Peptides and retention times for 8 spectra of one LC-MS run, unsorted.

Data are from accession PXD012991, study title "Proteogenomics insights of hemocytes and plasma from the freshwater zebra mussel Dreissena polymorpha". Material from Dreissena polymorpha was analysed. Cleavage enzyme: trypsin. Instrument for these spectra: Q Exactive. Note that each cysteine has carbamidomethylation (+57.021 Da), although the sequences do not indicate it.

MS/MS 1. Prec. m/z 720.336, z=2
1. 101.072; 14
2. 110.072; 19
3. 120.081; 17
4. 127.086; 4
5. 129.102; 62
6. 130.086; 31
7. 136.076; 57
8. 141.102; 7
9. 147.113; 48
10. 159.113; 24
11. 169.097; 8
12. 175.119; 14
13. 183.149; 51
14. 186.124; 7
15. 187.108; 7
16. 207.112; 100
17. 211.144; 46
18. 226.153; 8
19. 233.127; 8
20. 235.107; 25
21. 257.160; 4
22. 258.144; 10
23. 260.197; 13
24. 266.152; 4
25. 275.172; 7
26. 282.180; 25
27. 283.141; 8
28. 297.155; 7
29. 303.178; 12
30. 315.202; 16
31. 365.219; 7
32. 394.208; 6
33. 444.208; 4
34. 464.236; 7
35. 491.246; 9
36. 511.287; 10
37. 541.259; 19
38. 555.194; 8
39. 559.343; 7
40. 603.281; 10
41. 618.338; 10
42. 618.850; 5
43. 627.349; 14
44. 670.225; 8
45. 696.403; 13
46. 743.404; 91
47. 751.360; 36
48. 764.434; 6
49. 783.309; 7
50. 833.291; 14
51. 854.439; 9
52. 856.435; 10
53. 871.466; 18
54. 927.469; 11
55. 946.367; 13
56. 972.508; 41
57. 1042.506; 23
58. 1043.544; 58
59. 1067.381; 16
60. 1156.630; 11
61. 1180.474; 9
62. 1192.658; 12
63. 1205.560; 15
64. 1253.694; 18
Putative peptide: SFYDACHADIIK
Estimated probability: 0.99
Ions assigned: 147.11 = y1+, 260.20 = y2+, 559.34 = y5+, 696.40 = y6+, 856.44 = y7+, 927.47 = y8+, 464.24 = y8++, 1042.51 = y9+, 1205.56 = y10+, 603.28 = y10++, 235.11 = b2+, 1067.38 = b9+, 1180.47 = b10+, 129.10 = y1-H2O+, 130.09 = y1-NH3+, 207.11 = a2+, 110.07 = imm H, 120.08 = imm F, 136.08 = imm Y
Probable co-eluting peptide: SVPLATQPLTEQR, charge 2, m/z 720.40; its peaks: 175.12 = y1+, 187.11 = b2+, 303.18 = y2+, 743.40 = y6+, 871.47 = y7+, 972.51 = y8+, 1043.54 = y9+, 1156.63 = y10+
Retention time: 47.8 min

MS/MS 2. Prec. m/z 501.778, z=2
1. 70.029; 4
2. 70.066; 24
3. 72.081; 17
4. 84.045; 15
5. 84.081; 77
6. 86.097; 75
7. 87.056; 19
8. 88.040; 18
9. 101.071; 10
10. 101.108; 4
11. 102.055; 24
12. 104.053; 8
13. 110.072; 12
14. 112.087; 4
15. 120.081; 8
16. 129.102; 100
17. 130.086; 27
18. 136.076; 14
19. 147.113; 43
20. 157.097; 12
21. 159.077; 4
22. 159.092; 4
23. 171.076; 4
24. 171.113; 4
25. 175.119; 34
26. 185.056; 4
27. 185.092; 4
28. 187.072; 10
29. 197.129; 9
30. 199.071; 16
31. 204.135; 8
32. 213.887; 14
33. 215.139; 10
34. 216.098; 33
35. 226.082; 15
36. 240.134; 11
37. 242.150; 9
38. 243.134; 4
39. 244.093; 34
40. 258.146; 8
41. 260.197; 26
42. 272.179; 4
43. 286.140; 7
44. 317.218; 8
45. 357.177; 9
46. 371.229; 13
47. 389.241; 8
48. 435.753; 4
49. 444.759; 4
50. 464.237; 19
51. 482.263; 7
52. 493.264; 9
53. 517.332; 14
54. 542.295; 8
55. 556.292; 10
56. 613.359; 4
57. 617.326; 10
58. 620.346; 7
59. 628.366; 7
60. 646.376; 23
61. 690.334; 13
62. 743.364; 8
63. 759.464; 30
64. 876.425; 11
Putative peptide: NEIEKELK
Estimated probability: 0.99
Ions assigned: 147.11 = y1+, 260.20 = y2+, 389.24 = y3+, 517.33 = y4+, 646.38 = y5+, 759.46 = y6+, 444.76 = y7++, 244.09 = b2+, 357.18 = b3+, 743.36 = b6+, 129.10 = y1-H2O+, 130.09 = y1-NH3+, 371.23 = y3-H2O+, 628.37 = y5-H2O+, 435.75 = y7-H2O++, 226.08 = b2-H2O+, 87.06 = a1+, 216.10 = a2+, 493.26 = precursor-NH3++, 84.05 = imm E-H2O, 84.08 = imm K-NH3, 86.10 = imm L/I, 101.11 = imm K, 102.06 = imm E
Retention time: 23.3 min

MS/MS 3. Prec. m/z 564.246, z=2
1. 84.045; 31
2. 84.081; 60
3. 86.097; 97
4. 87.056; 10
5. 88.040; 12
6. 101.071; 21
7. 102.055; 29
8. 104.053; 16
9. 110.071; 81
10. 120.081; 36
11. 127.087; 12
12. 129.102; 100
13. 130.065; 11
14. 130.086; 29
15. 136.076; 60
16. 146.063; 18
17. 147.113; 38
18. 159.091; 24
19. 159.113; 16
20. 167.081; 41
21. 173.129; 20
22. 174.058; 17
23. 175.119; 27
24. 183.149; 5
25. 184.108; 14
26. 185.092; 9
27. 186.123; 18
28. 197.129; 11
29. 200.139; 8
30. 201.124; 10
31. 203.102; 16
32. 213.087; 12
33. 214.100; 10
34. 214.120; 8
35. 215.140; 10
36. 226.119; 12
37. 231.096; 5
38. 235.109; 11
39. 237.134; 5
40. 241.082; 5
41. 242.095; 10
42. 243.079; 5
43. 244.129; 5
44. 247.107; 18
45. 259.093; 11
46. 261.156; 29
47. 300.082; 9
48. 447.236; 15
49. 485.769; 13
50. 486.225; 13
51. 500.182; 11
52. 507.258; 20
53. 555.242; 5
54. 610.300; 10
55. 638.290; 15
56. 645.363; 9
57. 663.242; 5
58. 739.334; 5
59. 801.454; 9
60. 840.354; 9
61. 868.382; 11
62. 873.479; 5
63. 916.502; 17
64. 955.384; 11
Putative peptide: QMEEYWNK
Estimated probability: 0.99
Ions assigned: 147.11 = y1+, 261.16 = y2+, 447.24 = y3+, 610.30 = y4+, 739.33 = y5+, 868.38 = y6+, 129.10 = y1-H2O+, 130.09 = y1-NH3+, 244.13 = y2-NH3+, 242.10 = b2-H2O+, 243.08 = b2-NH3+, 500.18 = b4-H2O+, 663.24 = b5-H2O+, 101.07 = a1+, 555.24 = precursor-H2O++, 84.05 = imm E-H2O, 84.08 = imm K-NH3, 87.06 = imm N, 102.06 = imm E, 104.05 = imm M, 136.08 = imm Y, 159.09 = imm W
Retention time: 40.6 min

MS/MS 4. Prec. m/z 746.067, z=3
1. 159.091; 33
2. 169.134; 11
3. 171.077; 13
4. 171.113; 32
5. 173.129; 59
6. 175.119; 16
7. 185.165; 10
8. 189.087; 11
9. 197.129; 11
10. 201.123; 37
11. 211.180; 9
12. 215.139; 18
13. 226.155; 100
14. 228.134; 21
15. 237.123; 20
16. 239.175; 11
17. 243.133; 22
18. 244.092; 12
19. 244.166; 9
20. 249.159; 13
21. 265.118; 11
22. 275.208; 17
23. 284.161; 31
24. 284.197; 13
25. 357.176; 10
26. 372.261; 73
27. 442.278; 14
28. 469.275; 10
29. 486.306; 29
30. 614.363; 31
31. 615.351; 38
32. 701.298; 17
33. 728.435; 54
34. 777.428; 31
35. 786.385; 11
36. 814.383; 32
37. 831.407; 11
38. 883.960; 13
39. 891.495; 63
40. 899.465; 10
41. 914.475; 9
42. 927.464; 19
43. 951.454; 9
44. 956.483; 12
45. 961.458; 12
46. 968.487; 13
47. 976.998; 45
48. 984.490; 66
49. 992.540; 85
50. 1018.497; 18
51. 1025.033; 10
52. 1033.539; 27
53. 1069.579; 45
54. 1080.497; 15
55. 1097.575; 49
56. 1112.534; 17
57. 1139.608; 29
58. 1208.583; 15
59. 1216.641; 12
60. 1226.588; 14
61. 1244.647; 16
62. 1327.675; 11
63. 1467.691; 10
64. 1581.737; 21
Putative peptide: GIIWDRENLFTYLENPKK
Estimated probability: 0.99
Ions assigned: 275.21 = y2+, 372.26 = y3+, 486.31 = y4+, 615.35 = y5+, 728.44 = y6+, 891.50 = y7+, 992.54 = y8+, 1139.61 = y9+, 883.96 = y14++, 977.00 = y15++, 1033.54 = y16++, 171.11 = b2+, 284.20 = b3+, 984.49 = b8+, 1097.58 = b9+, 1244.65 = b10+, 469.28 = y4-NH3+, 968.49 = y15-NH3++, 1025.03 = y16-NH3++, 1327.68 = b11-H2O+, 1069.58 = a9+, 1216.64 = a10+, 215.14 = internal-LE-CO, 226.16 = internal-PK, 228.13 = internal-NL, 237.12 = internal-TY-CO, 243.13 = internal-LE, 244.09 = internal-EN, 265.12 = internal-TY, 357.18 = internal-ENL, 159.09 = imm W
Retention time: 74.6 min

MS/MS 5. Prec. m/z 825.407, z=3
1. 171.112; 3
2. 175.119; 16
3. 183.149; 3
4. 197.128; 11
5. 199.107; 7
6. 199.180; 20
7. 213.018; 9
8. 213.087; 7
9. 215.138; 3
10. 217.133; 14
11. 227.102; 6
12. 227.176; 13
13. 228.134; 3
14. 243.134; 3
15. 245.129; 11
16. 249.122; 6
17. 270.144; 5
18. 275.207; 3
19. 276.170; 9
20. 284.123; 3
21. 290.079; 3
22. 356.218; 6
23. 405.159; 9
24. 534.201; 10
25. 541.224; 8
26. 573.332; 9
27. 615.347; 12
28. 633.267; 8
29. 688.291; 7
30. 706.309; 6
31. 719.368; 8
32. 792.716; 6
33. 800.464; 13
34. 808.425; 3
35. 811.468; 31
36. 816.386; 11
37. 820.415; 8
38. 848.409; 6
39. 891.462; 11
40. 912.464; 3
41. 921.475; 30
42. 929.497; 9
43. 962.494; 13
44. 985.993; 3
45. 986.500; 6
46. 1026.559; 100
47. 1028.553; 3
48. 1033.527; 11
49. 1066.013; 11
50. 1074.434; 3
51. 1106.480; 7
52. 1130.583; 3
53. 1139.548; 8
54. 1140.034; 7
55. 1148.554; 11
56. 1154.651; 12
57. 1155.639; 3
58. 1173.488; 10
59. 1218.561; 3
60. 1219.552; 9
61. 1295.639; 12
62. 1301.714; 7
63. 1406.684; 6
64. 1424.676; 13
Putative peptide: VPFCEPEGGAEFKPENLGEVLR
Estimated probability: 0.99
Ions assigned: 175.12 = y1+, 573.33 = y5+, 800.46 = y7+, 929.50 = y8+, 1026.56 = y9+, 1154.65 = y10+, 1301.71 = y11+, 808.43 = y15++, 921.48 = y17++, 985.99 = y18++, 1066.01 = y19++, 1139.55 = y20++, 197.13 = b2+, 633.27 = b5+, 1173.49 = b11+, 912.46 = y8-NH3+, 284.12 = internal-PEG, 405.16 = internal-PFC, 534.20 = internal-PFCE, 541.22 = internal-PEGGAE, 986.50 = y18++ isotope
Retention time: 72.2 min

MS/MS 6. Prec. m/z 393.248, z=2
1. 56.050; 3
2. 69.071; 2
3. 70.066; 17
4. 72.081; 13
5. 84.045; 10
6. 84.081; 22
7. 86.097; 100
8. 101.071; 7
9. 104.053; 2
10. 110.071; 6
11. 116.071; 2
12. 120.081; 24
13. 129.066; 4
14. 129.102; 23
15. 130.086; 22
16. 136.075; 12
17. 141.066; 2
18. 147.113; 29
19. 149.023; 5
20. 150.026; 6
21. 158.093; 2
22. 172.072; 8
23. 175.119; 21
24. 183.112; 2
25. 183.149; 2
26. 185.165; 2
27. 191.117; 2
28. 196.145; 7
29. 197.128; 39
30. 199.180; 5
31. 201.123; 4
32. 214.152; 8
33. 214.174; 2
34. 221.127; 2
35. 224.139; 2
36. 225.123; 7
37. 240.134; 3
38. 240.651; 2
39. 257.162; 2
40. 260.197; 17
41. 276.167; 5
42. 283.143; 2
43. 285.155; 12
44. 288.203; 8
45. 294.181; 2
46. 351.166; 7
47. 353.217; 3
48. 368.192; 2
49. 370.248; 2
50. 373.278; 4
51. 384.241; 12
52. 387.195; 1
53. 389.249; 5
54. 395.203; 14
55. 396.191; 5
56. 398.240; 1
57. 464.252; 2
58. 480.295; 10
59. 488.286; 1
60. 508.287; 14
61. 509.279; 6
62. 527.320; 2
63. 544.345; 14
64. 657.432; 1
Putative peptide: QLGNILK
Estimated probability: 0.98
Ions assigned: 147.11 = y1+, 260.20 = y2+, 373.28 = y3+, 544.35 = y5+, 657.43 = y6+, 129.10 = y1-H2O+, 130.09 = y1-NH3+, 527.32 = y5-NH3+, 224.14 = b2-H2O+, 225.12 = b2-NH3+, 395.20 = b4-H2O+, 396.19 = b4-NH3+, 508.29 = b5-H2O+, 101.07 = a1+, 214.15 = a2+, 384.24 = precursor-H2O++, 172.07 = internal-GN, 285.16 = internal-LGN, 398.24 = internal-LGNI, 84.05 = imm Q-NH3, 84.08 = imm K-NH3, 86.10 = imm L/I
Retention time: 41.7 min

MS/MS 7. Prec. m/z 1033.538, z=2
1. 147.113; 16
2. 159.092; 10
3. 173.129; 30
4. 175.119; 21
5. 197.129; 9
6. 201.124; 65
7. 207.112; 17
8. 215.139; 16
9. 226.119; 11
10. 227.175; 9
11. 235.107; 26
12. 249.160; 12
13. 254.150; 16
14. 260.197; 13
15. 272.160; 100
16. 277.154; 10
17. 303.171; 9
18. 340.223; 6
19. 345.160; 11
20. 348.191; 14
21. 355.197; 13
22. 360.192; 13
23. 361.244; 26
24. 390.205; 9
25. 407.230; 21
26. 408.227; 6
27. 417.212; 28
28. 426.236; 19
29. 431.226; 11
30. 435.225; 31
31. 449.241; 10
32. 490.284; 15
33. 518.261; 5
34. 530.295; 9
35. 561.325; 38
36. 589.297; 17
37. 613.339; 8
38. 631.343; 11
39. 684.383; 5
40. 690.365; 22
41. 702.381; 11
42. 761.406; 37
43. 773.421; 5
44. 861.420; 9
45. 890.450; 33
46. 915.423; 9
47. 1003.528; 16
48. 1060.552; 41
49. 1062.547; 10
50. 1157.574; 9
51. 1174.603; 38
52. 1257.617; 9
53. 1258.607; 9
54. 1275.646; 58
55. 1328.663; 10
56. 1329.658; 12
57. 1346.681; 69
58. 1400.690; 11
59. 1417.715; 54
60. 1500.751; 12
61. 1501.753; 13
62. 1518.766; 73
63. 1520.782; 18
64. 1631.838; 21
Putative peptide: SLAYLTAATNGLEAEAETLK
Estimated probability: 0.99
Ions assigned: 147.11 = y1+, 260.20 = y2+, 361.24 = y3+, 490.28 = y4+, 561.33 = y5+, 690.37 = y6+, 761.41 = y7+, 890.45 = y8+, 1003.53 = y9+, 1060.55 = y10+, 1174.60 = y11+, 1275.65 = y12+, 1346.68 = y13+, 1417.72 = y14+, 1518.77 = y15+, 1631.84 = y16+, 201.12 = b2+, 272.16 = b3+, 435.23 = b4+, 1157.57 = y11-NH3+, 1257.62 = y12-H2O+, 1258.61 = y12-NH3+, 1328.66 = y13-H2O+, 1329.66 = y13-NH3+, 1400.69 = y14-NH3+, 1500.75 = y15-H2O+, 1501.75 = y15-NH3+, 254.15 = b3-H2O+, 417.21 = b4-H2O+, 530.30 = b5-H2O+, 631.34 = b6-H2O+, 702.38 = b7-H2O+, 773.42 = b8-H2O+, 173.13 = a2+, 407.23 = a4+, 197.13 = internal-LT-H2O, 207.11 = internal-AY-CO, 215.14 = internal-LT, 235.11 = internal-AY, 249.16 = internal-YL-CO, 277.15 = internal-YL, 348.19 = internal-LAY, 449.24 = internal-AYLT
Retention time: 80.1 min

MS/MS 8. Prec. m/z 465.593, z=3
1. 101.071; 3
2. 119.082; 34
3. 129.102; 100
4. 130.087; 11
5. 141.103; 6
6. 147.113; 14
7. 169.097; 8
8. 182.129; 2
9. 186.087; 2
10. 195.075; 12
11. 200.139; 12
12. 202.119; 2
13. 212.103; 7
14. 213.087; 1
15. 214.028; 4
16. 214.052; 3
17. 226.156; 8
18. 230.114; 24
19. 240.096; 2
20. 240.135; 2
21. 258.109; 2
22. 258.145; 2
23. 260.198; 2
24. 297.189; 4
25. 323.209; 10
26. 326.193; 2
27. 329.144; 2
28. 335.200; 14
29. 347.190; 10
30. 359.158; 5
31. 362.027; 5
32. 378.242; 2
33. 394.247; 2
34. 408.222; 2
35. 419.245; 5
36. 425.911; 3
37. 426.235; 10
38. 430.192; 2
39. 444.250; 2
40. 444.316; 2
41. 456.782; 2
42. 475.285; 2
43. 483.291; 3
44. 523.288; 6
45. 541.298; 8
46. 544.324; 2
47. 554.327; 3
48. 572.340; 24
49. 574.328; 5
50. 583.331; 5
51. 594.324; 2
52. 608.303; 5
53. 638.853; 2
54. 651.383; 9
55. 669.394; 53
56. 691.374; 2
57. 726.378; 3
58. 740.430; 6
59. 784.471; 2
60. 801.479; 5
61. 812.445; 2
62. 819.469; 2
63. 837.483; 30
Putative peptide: TQEAKPAPPKAEK
Estimated probability: 0.99
Ions assigned: 147.11 = y1+, 347.19 = y3+, 475.29 = y4+, 572.34 = y5+, 669.39 = y6+, 335.20 = y6++, 740.43 = y7+, 837.48 = y8+, 419.25 = y8++, 483.29 = y9++, 583.33 = y11++, 230.11 = b2+, 359.16 = b3+, 430.19 = b4+, 726.38 = b7+, 129.10 = y1-H2O+, 130.09 = y1-NH3+, 258.15 = y2-H2O+, 554.33 = y5-H2O+, 651.38 = y6-H2O+, 326.19 = y6-H2O++, 819.47 = y8-H2O+, 574.33 = y11-H2O++, 638.85 = y12-NH3++, 212.10 = b2-H2O+, 213.09 = b2-NH3+, 202.12 = a2+, 141.10 = internal-PA-CO, 169.10 = internal-PA, 200.14 = internal-AK, 226.16 = internal-KP, 240.10 = internal-QE-H2O, 258.11 = internal-QE, 323.21 = internal-PPK, 329.14 = internal-QEA, 394.25 = internal-KPAP, 426.24 = internal-EAKP, 523.29 = internal-PPKAE, 101.07 = imm Q
Retention time: 10.6 min